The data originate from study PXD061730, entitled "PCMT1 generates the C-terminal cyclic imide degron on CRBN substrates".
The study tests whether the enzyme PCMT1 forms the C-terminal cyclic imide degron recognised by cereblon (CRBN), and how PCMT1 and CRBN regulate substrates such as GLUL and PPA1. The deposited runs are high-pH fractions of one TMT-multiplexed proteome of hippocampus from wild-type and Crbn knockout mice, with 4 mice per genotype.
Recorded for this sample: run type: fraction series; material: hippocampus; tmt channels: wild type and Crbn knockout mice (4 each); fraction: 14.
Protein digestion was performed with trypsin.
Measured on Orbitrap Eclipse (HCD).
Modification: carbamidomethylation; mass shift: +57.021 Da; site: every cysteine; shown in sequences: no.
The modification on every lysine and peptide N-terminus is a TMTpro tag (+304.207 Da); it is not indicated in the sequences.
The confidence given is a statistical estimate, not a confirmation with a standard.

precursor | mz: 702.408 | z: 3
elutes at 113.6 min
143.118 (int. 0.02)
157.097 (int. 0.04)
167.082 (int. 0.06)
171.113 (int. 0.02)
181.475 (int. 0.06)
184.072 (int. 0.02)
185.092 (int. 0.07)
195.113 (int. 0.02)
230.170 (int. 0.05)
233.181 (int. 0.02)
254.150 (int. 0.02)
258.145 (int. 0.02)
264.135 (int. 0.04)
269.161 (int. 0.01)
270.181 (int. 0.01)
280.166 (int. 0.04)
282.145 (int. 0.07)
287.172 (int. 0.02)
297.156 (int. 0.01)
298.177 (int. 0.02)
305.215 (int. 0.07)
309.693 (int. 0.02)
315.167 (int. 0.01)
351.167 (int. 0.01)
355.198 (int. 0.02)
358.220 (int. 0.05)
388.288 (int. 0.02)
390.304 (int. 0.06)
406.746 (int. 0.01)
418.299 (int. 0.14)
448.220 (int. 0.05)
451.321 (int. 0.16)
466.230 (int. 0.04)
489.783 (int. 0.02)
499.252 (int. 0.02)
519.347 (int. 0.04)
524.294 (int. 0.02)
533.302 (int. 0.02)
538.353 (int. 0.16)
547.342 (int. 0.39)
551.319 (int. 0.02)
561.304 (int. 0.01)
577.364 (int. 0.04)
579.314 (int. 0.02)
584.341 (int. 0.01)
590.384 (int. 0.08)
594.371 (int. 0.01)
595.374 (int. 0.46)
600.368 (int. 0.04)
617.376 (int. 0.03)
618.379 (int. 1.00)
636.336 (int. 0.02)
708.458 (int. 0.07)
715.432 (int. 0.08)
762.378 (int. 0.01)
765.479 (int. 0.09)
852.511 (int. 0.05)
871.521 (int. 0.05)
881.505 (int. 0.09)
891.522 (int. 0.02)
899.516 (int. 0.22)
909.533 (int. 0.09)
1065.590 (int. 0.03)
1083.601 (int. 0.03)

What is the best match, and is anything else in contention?
LEAPPSPSLGSGLGSK
How sure: near certain

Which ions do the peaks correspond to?
451.321 y1, 538.353 y2, 595.374 y3, 708.458 y4, 765.479 y5, 852.511 y6, 909.533 y7, 418.299 b1, 547.342 b2, 618.379 b3, 715.432 b4, 899.516 b6, 1083.601 b8, 577.364 y3-H2O, 891.522 y7-H2O, 600.368 b3-H2O, 881.505 b6-H2O, 1065.590 b8-H2O, 390.304 a1, 519.347 a2, 590.384 a3, 871.521 a6, 143.118 int LG-CO, 157.097 int PS-CO, 167.082 int PS-H2O, 171.113 int LG, 185.092 int PS, 195.113 int PP, 258.145 int SLG, 264.135 int PPS-H2O, 280.166 int PSL-H2O, 282.145 int PPS, 298.177 int PSL, 315.167 int LGSG, 355.198 int PSLG, 466.230 int PPSPS, 499.252 int PSLGSG, 579.314 int PPSPSL, 305.215 whole tag

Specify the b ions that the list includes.
b1, b2, b3, b4, b6 and b8.

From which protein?
Capping protein, Arp2/3 and myosin-I linker protein 2 (Carmil2, Q3V3V9, Mus musculus), residues 1251 to 1266.

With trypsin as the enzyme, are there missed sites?
Missed cleavages: none.